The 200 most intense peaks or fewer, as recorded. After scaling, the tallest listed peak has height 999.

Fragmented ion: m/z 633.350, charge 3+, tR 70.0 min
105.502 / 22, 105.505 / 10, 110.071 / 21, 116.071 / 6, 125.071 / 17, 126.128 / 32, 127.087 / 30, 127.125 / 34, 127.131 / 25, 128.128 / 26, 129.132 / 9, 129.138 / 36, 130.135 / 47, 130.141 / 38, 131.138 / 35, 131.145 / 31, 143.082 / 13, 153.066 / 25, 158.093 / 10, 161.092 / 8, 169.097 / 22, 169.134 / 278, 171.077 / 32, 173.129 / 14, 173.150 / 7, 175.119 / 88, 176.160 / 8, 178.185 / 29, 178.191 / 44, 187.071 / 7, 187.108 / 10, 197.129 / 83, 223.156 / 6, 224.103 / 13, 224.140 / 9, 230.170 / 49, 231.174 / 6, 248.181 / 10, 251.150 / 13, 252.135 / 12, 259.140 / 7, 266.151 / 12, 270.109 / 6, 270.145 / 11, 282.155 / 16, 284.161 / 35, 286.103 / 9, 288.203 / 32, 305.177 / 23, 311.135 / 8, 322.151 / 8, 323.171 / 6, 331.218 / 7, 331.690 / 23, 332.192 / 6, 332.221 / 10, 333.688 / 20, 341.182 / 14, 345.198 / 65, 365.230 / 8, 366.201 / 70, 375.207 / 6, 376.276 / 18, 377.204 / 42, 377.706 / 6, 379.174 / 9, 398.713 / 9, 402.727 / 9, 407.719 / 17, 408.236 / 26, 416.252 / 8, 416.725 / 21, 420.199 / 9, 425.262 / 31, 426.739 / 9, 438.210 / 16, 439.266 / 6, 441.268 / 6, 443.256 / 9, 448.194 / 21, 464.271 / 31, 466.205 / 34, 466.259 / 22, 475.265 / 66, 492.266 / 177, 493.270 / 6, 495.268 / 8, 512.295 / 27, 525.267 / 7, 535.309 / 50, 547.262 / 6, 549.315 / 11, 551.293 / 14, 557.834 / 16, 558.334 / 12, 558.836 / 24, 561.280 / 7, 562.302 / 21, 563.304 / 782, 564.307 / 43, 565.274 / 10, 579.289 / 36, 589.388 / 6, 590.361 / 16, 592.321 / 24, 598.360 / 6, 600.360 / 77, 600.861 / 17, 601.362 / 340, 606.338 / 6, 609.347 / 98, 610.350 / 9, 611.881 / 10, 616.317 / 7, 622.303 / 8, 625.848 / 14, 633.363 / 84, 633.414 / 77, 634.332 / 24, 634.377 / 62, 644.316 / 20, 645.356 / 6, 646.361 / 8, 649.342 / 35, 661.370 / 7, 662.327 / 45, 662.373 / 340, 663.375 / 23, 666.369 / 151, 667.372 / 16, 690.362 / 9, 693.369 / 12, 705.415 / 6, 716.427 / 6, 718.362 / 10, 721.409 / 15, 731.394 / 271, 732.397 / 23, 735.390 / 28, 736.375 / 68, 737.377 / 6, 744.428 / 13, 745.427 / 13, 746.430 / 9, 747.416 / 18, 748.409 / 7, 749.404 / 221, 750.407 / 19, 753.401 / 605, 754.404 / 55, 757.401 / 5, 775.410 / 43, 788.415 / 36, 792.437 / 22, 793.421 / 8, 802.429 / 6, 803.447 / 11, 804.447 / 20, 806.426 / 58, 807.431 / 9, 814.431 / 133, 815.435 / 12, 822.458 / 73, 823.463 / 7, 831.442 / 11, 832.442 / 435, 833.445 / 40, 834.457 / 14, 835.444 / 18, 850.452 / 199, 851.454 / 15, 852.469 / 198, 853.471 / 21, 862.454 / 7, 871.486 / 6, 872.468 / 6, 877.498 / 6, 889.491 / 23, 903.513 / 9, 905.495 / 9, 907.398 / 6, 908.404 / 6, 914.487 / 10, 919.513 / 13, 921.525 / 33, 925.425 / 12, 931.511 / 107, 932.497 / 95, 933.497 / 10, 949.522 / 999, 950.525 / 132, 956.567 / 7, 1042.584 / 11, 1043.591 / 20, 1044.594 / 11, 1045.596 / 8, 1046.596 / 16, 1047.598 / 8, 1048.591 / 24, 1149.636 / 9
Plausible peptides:
1) (+229.16)-DFAVSTVPVSGPSHLR (very high, 99%)
Chemical formula: C82[13C]4H137N22[15N]O25; Calculated monoisotopic mass: 1897.0261 Da; Bonds covered: 15 of 15; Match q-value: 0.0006; Organism: Homo sapiens
Fragment ions: H immonium at 110.071 | reporter at 126.128 | reporter at 127.125 | reporter at 127.131 | reporter at 128.128 | reporter at 129.132 | reporter at 129.138 | reporter at 130.135 | reporter at 130.141 | reporter at 131.138 | reporter at 131.145 | y1-NH3 at 158.093 | internal VS-H2O at 169.097 | internal VP-CO at 169.134 | y1 at 175.119 | internal VS at 187.108 | internal VP at 197.129 | internal HL-CO at 223.156 | whole tag at 230.170 | whole tag M+1 at 231.174 | internal HL at 251.150 | internal PVS-H2O at 266.151 | internal PVS at 284.161 | y2 at 288.203 | y5++ at 305.177 | internal PSH at 322.151 | y6++ at 333.688 | internal PVSG at 341.182 | b1 at 345.198 | y7++ at 377.204 | y7++ M+1 at 377.706 | internal GPSH at 379.174 | y3-NH3 at 408.236 | y3 at 425.262 | y8++ at 426.739 | a2 at 464.271 | y9-H2O++ at 466.259 | y9++ at 475.265 | b2 at 492.266 | b2 M+1 at 493.270 | y4-NH3 at 495.268 | y4 at 512.295 | internal PVSGPS at 525.267 | a3 at 535.309 | b3 at 563.304 | b3 M+1 at 564.307 | y5-NH3 at 592.321 | y5 at 609.347 | y5 M+1 at 610.350 | a4 at 634.377 | y6-NH3 at 649.342 | b4 at 662.373 | b4 M+1 at 663.375 | y6 at 666.369 | y6 M+1 at 667.372 | a5 at 721.409 | b5-H2O at 731.394 | b5-H2O M+1 at 732.397 | y7-H2O at 735.390 | y7-NH3 at 736.375 | y7-NH3 M+1 at 737.377 | b5 at 749.404 | b5 M+1 at 750.407 | y7 at 753.401 | y7 M+1 at 754.404 | a6 at 822.458 | a6 M+1 at 823.463 | b6-H2O at 832.442 | b6-H2O M+1 at 833.445 | y8-NH3 at 835.444 | b6 at 850.452 | b6 M+1 at 851.454 | y8 at 852.469 | y8 M+1 at 853.471 | a7 at 921.525 | b7-H2O at 931.511 | y9-NH3 at 932.497 | y9-NH3 M+1 at 933.497 | b7 at 949.522 | b7 M+1 at 950.525 | y10 at 1048.591 | y11 at 1149.636

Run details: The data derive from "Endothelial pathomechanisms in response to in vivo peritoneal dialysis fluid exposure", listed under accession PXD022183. The sample was obtained from Homo sapiens. Digested with trypsin. Instrument: Q Exactive (fragmentation by HCD).